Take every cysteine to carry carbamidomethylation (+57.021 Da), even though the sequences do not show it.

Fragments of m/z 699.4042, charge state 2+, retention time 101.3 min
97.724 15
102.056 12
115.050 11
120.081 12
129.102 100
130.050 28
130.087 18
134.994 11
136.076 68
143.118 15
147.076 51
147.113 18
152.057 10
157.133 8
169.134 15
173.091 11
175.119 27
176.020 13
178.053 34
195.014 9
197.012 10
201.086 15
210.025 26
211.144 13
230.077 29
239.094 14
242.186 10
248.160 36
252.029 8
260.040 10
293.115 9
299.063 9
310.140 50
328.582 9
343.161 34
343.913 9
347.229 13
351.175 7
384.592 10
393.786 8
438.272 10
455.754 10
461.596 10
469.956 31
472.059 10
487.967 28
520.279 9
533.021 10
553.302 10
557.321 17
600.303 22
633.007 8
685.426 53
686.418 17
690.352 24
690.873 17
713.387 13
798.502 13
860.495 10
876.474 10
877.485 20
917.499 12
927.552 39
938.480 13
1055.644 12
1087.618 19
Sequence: NDLKEIPQLVTK
Posterior probability: 99%
Modifications: none
Error: +0.9 ppm
Share of listed intensity explained: 33%
Bond coverage: 8 of 11
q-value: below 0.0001
Residues the ladder does not order: N1-D2, P7-L9
Peaks accounted for: 147.113 = y1, 248.160 = y2, 347.229 = y3, 685.426 = y6, 798.502 = y7, 927.552 = y8, 1055.644 = y9, 230.077 = b2, 343.161 = b3, 600.303 = b5, 713.387 = b6, 129.102 = y1-H2O, 130.087 = y1-NH3, 438.272 = internal PQLV, 102.056 = imm. E

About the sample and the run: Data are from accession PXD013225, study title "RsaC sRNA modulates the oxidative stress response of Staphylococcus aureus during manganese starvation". This one is from Staphylococcus aureus. Conditions of this sample: material: cytoplasmic proteins; method: label-free nanoLC-MS/MS. Proteins were cut into peptides with trypsin.